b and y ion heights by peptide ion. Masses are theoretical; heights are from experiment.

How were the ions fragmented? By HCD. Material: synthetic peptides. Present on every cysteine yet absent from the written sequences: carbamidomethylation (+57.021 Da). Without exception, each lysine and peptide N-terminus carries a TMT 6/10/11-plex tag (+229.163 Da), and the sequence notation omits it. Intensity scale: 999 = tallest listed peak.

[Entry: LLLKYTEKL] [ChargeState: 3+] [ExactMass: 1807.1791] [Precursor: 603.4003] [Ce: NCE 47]
| m/z (Th) | height | assignment |
| --- | --- | --- |
| 343.2543 | 999 | b1 |
| 456.3383 | 779 | b2 |
| 569.4224 | 360 | b3 |
| 489.3598 | 290 | y2 |
| 882.5134 | 230 | y5 |
| 719.4501 | 220 | y4 |
| 618.4024 | 140 | y3 |
| 463.8438 | 130 | b4++ |
| 660.4206 | 80 | b7++ |
| 676.9313 | 80 | y7++ |
| 620.3893 | 70 | y6++ |
| 733.4733 | 70 | y8++ |
| 545.3754 | 40 | b5++ |
| 595.8993 | 30 | b6++ |
| 926.6803 | 20 | b4 |
| 132.1019 | 10 | y1 |

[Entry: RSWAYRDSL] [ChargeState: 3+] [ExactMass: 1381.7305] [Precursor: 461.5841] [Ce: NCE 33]
| m/z (Th) | height | assignment |
| --- | --- | --- |
| 653.3253 | 999 | y5 |
| 724.3624 | 820 | y6 |
| 132.1019 | 713 | y1 |
| 193.6393 | 464 | b1++ |
| 237.1553 | 392 | b2++ |
| 447.2452 | 285 | b5++ |
| 219.1339 | 250 | y2 |
| 365.7135 | 214 | b4++ |
| 910.4418 | 214 | y7 |
| 490.2620 | 178 | y4 |
| 626.3253 | 178 | b8++ |
| 330.1950 | 143 | b3++ |
| 525.2957 | 107 | b6++ |
| 997.4738 | 107 | y8 |
| 473.3033 | 71 | b2 |
| 582.8092 | 71 | b7++ |

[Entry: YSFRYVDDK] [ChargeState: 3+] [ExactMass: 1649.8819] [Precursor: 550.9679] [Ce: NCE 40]
| m/z (Th) | height | assignment |
| --- | --- | --- |
| 376.2757 | 999 | y1 |
| 606.3297 | 879 | y3 |
| 491.3027 | 819 | y2 |
| 580.8005 | 639 | b7++ |
| 480.2656 | 609 | b2 |
| 638.3140 | 569 | b8++ |
| 392.2212 | 430 | b4++ |
| 705.3980 | 360 | y4 |
| 393.2336 | 320 | b1 |
| 627.3340 | 280 | b3 |
| 868.4614 | 280 | y5 |
| 629.8351 | 140 | y8++ |
| 473.7528 | 60 | b5++ |
| 523.2870 | 60 | b6++ |
| 586.3191 | 50 | y7++ |
| 512.7849 | 30 | y6++ |
| 1160.5938 | 30 | b7 |
| 1275.6207 | 30 | b8 |
| 783.4351 | 20 | b4 |
| 946.4984 | 10 | b5 |

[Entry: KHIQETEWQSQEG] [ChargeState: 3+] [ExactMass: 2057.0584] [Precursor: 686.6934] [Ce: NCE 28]
| m/z (Th) | height | assignment |
| --- | --- | --- |
| 662.8849 | 999 | b7++ |
| 819.9539 | 989 | b9++ |
| 755.9246 | 709 | b8++ |
| 863.4698 | 270 | b10++ |
| 927.4991 | 170 | b11++ |
| 598.3636 | 100 | b6++ |
| 420.1725 | 70 | y4 |
| 547.8398 | 70 | b5++ |
| 205.0819 | 60 | y2 |
| 483.3185 | 60 | b4++ |
| 333.1405 | 50 | y3 |
| 419.2892 | 30 | b3++ |
| 362.7471 | 20 | b2++ |
| 587.4281 | 10 | b1 |

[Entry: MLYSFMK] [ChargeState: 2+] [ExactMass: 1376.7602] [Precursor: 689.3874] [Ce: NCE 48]
| m/z (Th) | height | assignment |
| --- | --- | --- |
| 361.2107 | 999 | b1 |
| 474.2948 | 420 | b2 |
| 376.2757 | 270 | y1 |
| 637.3581 | 180 | b3 |
| 507.3162 | 140 | y2 |
| 724.3901 | 120 | b4 |
| 741.4167 | 80 | y4 |
| 654.3846 | 60 | y3 |
| 904.4800 | 40 | y5 |
| 871.4586 | 20 | b5 |
| 1017.5640 | 20 | y6 |

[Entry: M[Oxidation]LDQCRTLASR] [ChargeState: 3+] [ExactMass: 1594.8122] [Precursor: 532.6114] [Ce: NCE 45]
| m/z (Th) | height | assignment |
| --- | --- | --- |
| 175.1190 | 999 | y1 |
| 496.2587 | 909 | y8++ |
| 547.3198 | 759 | y5 |
| 446.2722 | 539 | y4 |
| 333.1881 | 519 | y3 |
| 262.1510 | 250 | y2 |
| 610.3142 | 160 | y10++ |
| 377.2056 | 150 | b1 |
| 553.7722 | 140 | y9++ |
| 432.2294 | 90 | y7++ |
| 605.3166 | 80 | b3 |
| 352.2141 | 60 | y6++ |
| 490.2897 | 40 | b2 |
| 667.8416 | 20 | b9++ |
| 733.3752 | 20 | b4 |

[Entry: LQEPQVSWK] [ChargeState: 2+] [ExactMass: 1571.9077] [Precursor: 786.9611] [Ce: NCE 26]
| m/z (Th) | height | assignment |
| --- | --- | --- |
| 600.3555 | 999 | b3 |
| 973.5668 | 999 | y6 |
| 343.2543 | 500 | b1 |
| 376.2757 | 375 | y1 |
| 471.3128 | 375 | b2 |
| 649.3871 | 375 | y3 |
| 562.3550 | 250 | y2 |
| 924.5352 | 250 | b6 |
| 1230.6680 | 250 | y8 |
| 748.4555 | 125 | y4 |
| 825.4668 | 125 | b5 |
| 1011.5672 | 125 | b7 |
| 1102.6094 | 125 | y7 |

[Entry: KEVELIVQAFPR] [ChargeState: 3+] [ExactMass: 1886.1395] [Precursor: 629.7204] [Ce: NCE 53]
| m/z (Th) | height | assignment |
| --- | --- | --- |
| 472.7945 | 999 | b4++ |
| 358.7390 | 509 | b2++ |
| 529.3365 | 390 | b5++ |
| 175.1190 | 220 | y1 |
| 272.1717 | 190 | y2 |
| 408.2732 | 180 | b3++ |
| 944.5817 | 100 | b4 |
| 585.8785 | 80 | b6++ |
| 294.2177 | 70 | b1++ |
| 472.2898 | 70 | y8++ |
| 490.2773 | 70 | y4 |
| 716.4707 | 70 | b2 |
| 587.4281 | 60 | b1 |
| 618.3358 | 50 | y5 |
| 419.2401 | 40 | y3 |
| 717.4042 | 40 | y6 |
| 1057.6658 | 40 | b5 |
| 815.5391 | 30 | b3 |
| 830.4883 | 30 | y7 |
| 943.5724 | 30 | y8 |
| 210.1237 | 20 | y3++ |
| 635.4128 | 10 | b7++ |
| 1171.6833 | 10 | y10 |

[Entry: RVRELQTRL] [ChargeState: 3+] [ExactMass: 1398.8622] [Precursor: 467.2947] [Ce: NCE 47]
| m/z (Th) | height | assignment |
| --- | --- | --- |
| 517.3093 | 999 | y4 |
| 442.2874 | 490 | b5++ |
| 389.2507 | 290 | y3 |
| 630.3933 | 280 | y5 |
| 193.6393 | 260 | b1++ |
| 485.3397 | 240 | b2 |
| 321.2241 | 200 | b3++ |
| 759.4359 | 190 | y6 |
| 132.1019 | 180 | y1 |
| 385.7454 | 160 | b4++ |
| 506.3167 | 160 | b6++ |
| 288.2030 | 140 | y2 |
| 386.2713 | 80 | b1 |

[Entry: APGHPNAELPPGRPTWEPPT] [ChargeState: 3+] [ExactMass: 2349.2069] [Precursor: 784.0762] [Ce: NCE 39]
| m/z (Th) | height | assignment |
| --- | --- | --- |
| 592.3405 | 999 | b4 |
| 502.2616 | 869 | b8++ |
| 402.2217 | 679 | b6++ |
| 314.1711 | 649 | y3 |
| 1234.6215 | 599 | y11 |
| 217.1183 | 460 | y2 |
| 301.2073 | 450 | b1 |
| 437.7403 | 420 | b7++ |
| 455.2816 | 300 | b3 |
| 296.6739 | 250 | b4++ |
| 1137.5687 | 170 | y10 |
| 558.8036 | 120 | b9++ |
| 1003.5159 | 110 | b8 |
| 1019.0288 | 100 | b17++ |
| 1116.6000 | 60 | b9 |
| 1347.7056 | 60 | y12 |
| 345.2003 | 40 | b5++ |
| 617.8144 | 40 | y11++ |
| 1040.5160 | 40 | y9 |
| 1547.7853 | 40 | y14 |
| 1476.7482 | 30 | y13 |
| 607.3300 | 20 | b10++ |
| 803.4362 | 20 | b6 |